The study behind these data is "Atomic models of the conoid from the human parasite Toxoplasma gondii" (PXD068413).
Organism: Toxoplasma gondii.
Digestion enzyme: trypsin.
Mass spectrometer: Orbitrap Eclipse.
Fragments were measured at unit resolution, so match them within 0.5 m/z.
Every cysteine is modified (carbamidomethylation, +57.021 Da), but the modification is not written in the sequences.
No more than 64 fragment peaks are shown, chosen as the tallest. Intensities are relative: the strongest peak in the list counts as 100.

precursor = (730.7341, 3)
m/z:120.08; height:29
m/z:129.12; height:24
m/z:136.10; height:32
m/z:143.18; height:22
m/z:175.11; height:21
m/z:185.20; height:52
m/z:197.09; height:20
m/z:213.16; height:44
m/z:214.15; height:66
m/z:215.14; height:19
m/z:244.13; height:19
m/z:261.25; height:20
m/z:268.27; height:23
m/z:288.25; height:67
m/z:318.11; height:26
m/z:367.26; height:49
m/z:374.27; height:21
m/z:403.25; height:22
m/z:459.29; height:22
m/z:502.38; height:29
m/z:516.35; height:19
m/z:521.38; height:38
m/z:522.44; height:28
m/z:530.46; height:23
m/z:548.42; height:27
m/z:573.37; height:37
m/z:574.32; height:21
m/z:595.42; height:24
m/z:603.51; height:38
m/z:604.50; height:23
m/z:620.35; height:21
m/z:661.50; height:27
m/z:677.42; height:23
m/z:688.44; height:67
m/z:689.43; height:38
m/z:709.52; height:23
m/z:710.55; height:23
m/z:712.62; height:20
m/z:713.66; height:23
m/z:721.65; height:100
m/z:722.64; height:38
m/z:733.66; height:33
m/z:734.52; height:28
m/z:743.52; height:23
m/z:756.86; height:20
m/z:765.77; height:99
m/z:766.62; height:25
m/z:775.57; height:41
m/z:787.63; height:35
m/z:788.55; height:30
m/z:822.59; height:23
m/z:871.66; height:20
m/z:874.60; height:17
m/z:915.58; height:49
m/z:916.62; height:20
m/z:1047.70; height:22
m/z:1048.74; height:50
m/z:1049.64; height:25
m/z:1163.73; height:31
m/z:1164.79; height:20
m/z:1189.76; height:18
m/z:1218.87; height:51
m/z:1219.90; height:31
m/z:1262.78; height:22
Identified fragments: 175.11 y1; 288.25 y2; 403.25 y3; 516.35 y4; 573.37 y5; 688.44 y6; 787.63 y7; 915.58 y8; 1163.73 y10; 1262.78 y11; 765.77 y14 2+; 213.16 b2; 548.42 b5; 661.50 b6; 459.29 b4-H2O; 530.46 b5-H2O; 185.20 a2; 136.10 Y immonium; 689.43 y6 13C; 916.62 y8 13C; 1164.79 y10 13C
Ranking:
* LVYTALPGIVTM[Oxidation]QVDGLDIR [0.99]
Modifications: oxidation on M12; Error: +1.8 ppm; Bonds covered: 13 of 19; Source protein: Uncharacterized protein (TGME49_239800, S8F4N2); Residues: 67-86; Species: Toxoplasma gondii; Neutral mass: 2189.180 Da; Order taken from the database: L1-V2, Y3-A5, P7-I9, T11-M12